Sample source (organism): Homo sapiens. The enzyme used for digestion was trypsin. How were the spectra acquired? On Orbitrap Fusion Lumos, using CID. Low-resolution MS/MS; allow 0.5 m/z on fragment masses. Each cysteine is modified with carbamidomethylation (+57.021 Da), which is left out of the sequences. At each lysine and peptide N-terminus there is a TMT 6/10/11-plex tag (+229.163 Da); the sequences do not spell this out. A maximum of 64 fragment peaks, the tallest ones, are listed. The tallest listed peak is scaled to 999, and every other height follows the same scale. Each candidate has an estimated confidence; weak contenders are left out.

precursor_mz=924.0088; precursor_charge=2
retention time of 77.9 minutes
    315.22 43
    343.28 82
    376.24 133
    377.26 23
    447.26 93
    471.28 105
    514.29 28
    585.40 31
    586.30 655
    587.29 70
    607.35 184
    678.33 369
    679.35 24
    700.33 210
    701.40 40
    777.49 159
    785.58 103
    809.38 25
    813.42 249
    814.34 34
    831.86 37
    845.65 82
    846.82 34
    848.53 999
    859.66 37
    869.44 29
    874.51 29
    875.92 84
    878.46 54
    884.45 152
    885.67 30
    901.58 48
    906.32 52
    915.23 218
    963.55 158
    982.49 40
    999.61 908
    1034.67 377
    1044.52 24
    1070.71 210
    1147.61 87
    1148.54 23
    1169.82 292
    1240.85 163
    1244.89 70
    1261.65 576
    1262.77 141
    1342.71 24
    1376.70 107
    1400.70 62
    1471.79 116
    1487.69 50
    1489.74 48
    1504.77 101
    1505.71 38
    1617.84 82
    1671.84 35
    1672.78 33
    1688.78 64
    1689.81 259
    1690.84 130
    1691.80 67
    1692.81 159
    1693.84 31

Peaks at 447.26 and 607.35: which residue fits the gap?
Subtraction gives 160.09, which matches the residue mass of cysteine (C) with carbamidomethylation (160.03).

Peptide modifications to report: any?
No, none to report.

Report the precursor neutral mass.
1846.003 Da; that is (m/z − 1.00728) times 2.

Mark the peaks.
376.24 is y1 +K, 447.26 is y2 +A, 607.35 is y3 +C, 678.33 is y4 +A, 777.49 is y5 +V, 848.53 is y6 +A, 963.55 is y7 +D, 1034.67 is y8 +A, 1147.61 is y9 +I, 1261.65 is y10 +N, 1376.70 is y11 +D, 1504.77 is y12 +Q, 343.28 is b1 +L, 471.28 is b2 +Q, 586.30 is b3 +D, 700.33 is b4 +N, 813.42 is b5 +I, 884.45 is b6 +A, 999.61 is b7 +D, 1070.71 is b8 +A, 1169.82 is b9 +V, 1240.85 is b10 +A, 1400.70 is b11 +C, 1471.79 is b12 +A, 1487.69 is y12-NH3, 982.49 is b7-NH3, 315.22 is a1, 785.58 is a5, 915.23 is p-H2O 2+, 377.26 is y1 isotope, 587.29 is b3 isotope, 679.35 is y4 isotope, 701.40 is b4 isotope, 814.34 is b5 isotope, 1148.54 is y9 isotope, 1262.77 is y10 isotope, 1505.71 is y12 isotope

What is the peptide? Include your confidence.
LQDNIADAVACAK
Match confidence: near certain, 99%

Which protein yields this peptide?
Lysozyme C (LYZ, P61626), residues 103 to 115.

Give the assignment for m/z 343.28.
The m/z 343.28 peak is b1, meaning the first residue (L), charge 1+.